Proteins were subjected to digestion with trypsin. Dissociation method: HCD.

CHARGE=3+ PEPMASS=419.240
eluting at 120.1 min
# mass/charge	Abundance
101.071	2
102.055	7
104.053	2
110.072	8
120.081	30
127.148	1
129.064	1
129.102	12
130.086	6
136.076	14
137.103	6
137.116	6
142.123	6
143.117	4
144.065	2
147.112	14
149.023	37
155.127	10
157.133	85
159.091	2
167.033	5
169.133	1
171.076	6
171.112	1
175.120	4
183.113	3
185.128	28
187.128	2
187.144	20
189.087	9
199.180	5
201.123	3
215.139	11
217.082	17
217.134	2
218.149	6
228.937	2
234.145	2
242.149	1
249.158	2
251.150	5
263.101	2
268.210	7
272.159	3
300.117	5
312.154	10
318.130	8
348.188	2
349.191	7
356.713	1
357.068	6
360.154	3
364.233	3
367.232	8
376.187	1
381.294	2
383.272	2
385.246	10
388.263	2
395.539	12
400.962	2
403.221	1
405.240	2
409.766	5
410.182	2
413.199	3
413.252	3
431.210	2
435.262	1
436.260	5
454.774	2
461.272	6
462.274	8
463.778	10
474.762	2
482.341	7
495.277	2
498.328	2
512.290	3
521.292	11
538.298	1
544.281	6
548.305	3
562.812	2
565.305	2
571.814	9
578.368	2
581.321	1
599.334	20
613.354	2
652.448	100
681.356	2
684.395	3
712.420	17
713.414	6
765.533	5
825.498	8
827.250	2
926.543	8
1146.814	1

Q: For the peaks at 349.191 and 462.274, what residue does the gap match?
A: The spacing of 113.083 matches leucine or isoleucine (L/I), whose residue mass is 113.084.

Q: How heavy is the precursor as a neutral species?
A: First m/z − 1.00728, then × 3: 1254.698 Da.

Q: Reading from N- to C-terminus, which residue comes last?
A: Lysine [K].

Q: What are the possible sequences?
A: ITDTLIHLMAK
Confidence: high

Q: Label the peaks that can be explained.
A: {"147.112": "y1", "218.149": "y2", "349.191": "y3", "462.274": "y4", "599.334": "y5", "712.420": "y6", "356.713": "y6++", "825.498": "y7", "413.252": "y7++", "926.543": "y8", "463.778": "y8++", "521.292": "y9++", "571.814": "y10++", "215.139": "b2", "431.210": "b4", "129.102": "y1-H2O", "130.086": "y1-NH3", "201.123": "y2-NH3", "454.774": "y8-H2O++", "512.290": "y9-H2O++", "562.812": "y10-H2O++", "312.154": "b3-H2O", "413.199": "b4-H2O", "187.144": "a2", "403.221": "a4", "300.117": "int. TDT-H2O", "318.130": "int. TDT", "364.233": "int. LIH", "495.277": "int. IHLM", "104.053": "immonium M", "110.072": "immonium H"}

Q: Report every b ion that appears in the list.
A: b2 and b4.

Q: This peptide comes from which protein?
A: Estrogen receptor (ESR1, P03372), residues 482 to 492.

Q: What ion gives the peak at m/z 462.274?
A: For m/z 462.274, the assignment is y4: the last 4 residues (LMAK), charge 1+.

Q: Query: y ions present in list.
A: y1, y2, y3, y4, y5, y6, y7, y8, y9 and y10.